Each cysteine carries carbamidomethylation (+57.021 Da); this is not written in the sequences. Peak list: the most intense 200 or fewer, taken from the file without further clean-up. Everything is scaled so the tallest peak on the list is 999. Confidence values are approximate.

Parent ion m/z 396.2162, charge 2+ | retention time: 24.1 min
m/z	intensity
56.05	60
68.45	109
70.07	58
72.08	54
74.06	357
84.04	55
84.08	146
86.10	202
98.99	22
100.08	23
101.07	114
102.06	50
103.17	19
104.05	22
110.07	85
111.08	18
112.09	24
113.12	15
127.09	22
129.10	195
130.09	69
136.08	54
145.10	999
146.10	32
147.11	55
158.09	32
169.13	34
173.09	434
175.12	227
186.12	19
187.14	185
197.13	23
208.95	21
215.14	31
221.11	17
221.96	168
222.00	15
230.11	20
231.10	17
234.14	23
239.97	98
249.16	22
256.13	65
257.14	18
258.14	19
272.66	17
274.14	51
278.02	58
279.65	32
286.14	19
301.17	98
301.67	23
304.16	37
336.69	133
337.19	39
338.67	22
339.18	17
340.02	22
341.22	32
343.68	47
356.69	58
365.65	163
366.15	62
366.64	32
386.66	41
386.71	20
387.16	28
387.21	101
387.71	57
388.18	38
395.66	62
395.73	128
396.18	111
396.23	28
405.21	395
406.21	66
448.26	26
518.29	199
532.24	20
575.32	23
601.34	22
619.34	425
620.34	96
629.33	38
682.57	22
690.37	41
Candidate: TATITER
How sure: confident
Competing matches: n/a
Mods: none
Formula: C32H58N10O13
Theoretical neutral mass: 790.4185 Da
Precursor mass error: -0.8 ppm
Explained intensity: 62%
Assignments:
175.12  y1+
304.16  y2+
405.21  y3+
518.29  y4+
619.34  y5+
690.37  y6+
173.09  b2+
274.14  b3+
158.09  y1-NH3+
388.18  y3-NH3+
301.17  y5-H2O++
336.69  y6-H2O++
256.13  b3-H2O+
74.06  a1+
145.10  a2+
387.21  precursor-H2O++
187.14  internal TI-CO
197.13  internal TI-H2O
215.14  internal TI
231.10  internal TE
84.04  imm. E-H2O
86.10  imm. L/I
102.06  imm. E
112.09  imm. R-NH3
146.10  a2+ isotope
301.67  y5-H2O++ isotope
337.19  y6-H2O++ isotope
387.71  precursor-H2O++ isotope
406.21  y3+ isotope
620.34  y5+ isotope

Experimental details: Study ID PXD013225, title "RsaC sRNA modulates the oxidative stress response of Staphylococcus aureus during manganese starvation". Source organism: Staphylococcus aureus. Recorded for this sample: material: cytoplasmic proteins; method: label-free nanoLC-MS/MS. Cleaved with trypsin.